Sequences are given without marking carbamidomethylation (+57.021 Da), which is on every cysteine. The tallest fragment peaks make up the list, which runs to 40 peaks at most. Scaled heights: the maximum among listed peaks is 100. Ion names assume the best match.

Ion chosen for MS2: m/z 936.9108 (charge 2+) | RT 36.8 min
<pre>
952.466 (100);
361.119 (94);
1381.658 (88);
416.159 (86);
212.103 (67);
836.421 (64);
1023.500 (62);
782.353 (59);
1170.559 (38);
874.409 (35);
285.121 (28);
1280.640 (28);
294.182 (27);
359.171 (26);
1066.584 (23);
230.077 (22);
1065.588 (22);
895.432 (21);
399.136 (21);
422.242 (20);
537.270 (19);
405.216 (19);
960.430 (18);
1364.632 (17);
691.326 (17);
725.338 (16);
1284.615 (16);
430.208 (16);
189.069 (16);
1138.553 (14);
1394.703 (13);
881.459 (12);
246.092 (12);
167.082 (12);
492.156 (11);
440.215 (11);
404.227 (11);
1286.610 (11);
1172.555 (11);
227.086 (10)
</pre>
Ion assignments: 294.182 y2, 422.242 y3, 537.270 y4, 725.338 y6, 782.353 y7, 895.432 y8, 952.466 y9, 1023.500 y10, 1170.559 y11, 1284.615 y12, 1381.658 y13, 691.326 y13(2+), 189.069 b2, 246.092 b3, 361.119 b4, 492.156 b5, 404.227 y3-H2O, 405.216 y3-NH3, 1364.632 y13-NH3, 212.103 PN internal, 230.077 GGD internal, 359.171 PNF internal, 430.208 PNFA internal
Assignment: MGGDMPNFAGLGGMDQFK
Confidence: almost certain
Modifications: none; Formula: C80H121N21O25S3; Error: +3.5 ppm; Matched intensity: 65%; Bonds covered: 14 of 17; Precursor neutral mass: 1871.807 Da; Termini: one end was not made by the enzyme; Order taken from the database: M1-G2, G13-M14, F17-K18

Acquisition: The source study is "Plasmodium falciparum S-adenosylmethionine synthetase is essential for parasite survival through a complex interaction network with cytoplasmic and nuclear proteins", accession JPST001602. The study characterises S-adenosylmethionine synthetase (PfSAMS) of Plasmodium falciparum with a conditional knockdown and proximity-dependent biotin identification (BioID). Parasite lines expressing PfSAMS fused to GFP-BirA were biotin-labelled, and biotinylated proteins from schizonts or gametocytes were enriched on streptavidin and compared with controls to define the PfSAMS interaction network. Recorded for this sample: organism: Plasmodium falciparum; strain: NF54; extract: streptavidin pull-down of biotinylated proteins; method: nanoLC-MS/MS Orbitrap Exploris 480 DDA positive mode. Peptides were produced with trypsin as the protease. Fragmentation = HCD.